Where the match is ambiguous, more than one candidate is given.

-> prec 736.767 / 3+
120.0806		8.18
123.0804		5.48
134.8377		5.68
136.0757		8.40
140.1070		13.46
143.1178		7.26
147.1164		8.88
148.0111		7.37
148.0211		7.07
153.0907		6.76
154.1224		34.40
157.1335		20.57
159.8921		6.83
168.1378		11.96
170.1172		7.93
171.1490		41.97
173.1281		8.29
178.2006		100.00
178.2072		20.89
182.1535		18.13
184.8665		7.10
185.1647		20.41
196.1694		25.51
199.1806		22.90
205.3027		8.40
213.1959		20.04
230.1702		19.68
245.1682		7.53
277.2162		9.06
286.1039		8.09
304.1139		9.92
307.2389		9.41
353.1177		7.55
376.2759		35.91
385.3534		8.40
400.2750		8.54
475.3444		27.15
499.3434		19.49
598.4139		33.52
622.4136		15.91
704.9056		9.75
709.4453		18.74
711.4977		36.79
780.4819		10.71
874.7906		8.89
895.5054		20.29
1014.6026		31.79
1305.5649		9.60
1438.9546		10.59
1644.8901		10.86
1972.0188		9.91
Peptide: [TMT6plex]-VAVVITSDVTVDASFVK[TMT6plex]
Confidence in the match: 0.99
PTMs: a TMT 6/10/11-plex tag on the N-terminus and a TMT 6/10/11-plex tag on K17
Chemical formula: C95[13C]8H172N20[15N]2O30
Calculated mass: 2207.2819 Da
Protein: Microsomal triglyceride transfer protein large subunit (Mttp, O08601)
Observed mass: 2207.279 Da
Residues the ladder does not order: V1-A2, T6-D8, V9-V11
Labelled peaks: immonium F = 120.0806 | tag ion = 230.1702 | internal TSD-H2O = 286.1039 | internal TSD = 304.1139 | y(1) = 376.2759 | b(2) = 400.2750 | y(2) = 475.3444 | b(3) = 499.3434 | b(4) = 598.4139 | y(3) = 622.4136 | y(4) = 709.4453 | b(5) = 711.4977 | y(5) = 780.4819 | y(6) = 895.5054 | b(8) = 1014.6026

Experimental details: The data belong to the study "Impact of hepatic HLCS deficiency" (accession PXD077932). Origin (species): Mus musculus. The sample: run type: fraction series; material: liver; genotype: Hlcs floxed; time: 24 h fasted; tmt mix: eGFP-injected control and iCre-injected Hlcs liver knockout; fraction: 10. Digest: trypsin. Measured on Orbitrap Fusion Lumos (HCD).